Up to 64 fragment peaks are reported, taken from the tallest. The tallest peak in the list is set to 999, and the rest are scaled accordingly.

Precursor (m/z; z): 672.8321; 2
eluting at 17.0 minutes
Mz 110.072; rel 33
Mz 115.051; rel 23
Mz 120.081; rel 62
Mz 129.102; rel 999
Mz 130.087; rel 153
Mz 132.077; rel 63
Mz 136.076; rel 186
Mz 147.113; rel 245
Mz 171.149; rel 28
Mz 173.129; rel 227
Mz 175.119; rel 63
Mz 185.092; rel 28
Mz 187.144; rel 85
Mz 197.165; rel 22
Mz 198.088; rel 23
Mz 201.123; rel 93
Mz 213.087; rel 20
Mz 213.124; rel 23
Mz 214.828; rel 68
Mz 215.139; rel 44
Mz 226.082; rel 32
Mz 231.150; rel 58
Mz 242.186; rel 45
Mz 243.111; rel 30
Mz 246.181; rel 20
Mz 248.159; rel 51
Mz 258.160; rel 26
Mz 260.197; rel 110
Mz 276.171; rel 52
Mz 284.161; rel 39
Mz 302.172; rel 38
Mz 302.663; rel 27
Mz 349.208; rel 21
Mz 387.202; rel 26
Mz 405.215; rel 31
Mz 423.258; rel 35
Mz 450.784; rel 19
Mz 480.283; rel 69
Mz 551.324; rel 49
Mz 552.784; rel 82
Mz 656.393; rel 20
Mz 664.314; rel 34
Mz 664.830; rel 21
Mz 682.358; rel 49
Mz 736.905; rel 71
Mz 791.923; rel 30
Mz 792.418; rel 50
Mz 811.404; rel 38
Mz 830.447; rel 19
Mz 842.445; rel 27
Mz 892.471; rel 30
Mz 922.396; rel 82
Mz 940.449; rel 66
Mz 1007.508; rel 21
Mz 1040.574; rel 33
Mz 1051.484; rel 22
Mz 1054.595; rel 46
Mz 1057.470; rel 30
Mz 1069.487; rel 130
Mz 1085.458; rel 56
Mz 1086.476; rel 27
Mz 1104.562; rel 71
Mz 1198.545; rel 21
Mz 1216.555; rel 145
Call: KFEEEMAGYLK [likely]; KFEEEMAGYIK [unlikely]
I/L variants: identical fragment masses.
Observed mass: 1343.650 Da
Ion assignments (best match): immonium F (120.08) | y1-H2O (129.10) | y1-NH3 (130.09) | immonium Y (136.08) | y1 (147.11) | y2-H2O (242.19) | b2-H2O (258.16) | y2 (260.20) | b2 (276.17) | b3-H2O (387.20) | b3 (405.22) | y3 (423.26) | y4 (480.28) | y5 (551.32) | precursor-NH3²⁺ (664.31) | y6 (682.36) | y7 (811.40) | b8 (922.40) | y8 (940.45) | y9-H2O (1051.48) | a9 (1057.47) | y9 (1069.49) | b9 (1085.46) | b10 (1198.55) | y10 (1216.56)

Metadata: The biological material was derived from Brachypodium distachyon. The study looks for proteins that interact with the Brachypodium distachyon Regulator of Stress and Flowering protein (BdRFS) in healthy leaf tissue. An N-terminally His-SUMO-tagged BdRFS, truncated by its first 45 residues to make it soluble, was used as bait for co-immunoprecipitation, and the eluted proteins were identified by LC-MS/MS. Conditions of this sample: material: leaf; health: healthy; extract: co-immunoprecipitation eluate, in-gel trypsin digest. Protein digestion was performed with trypsin. Instrument: Q Exactive HF, HCD.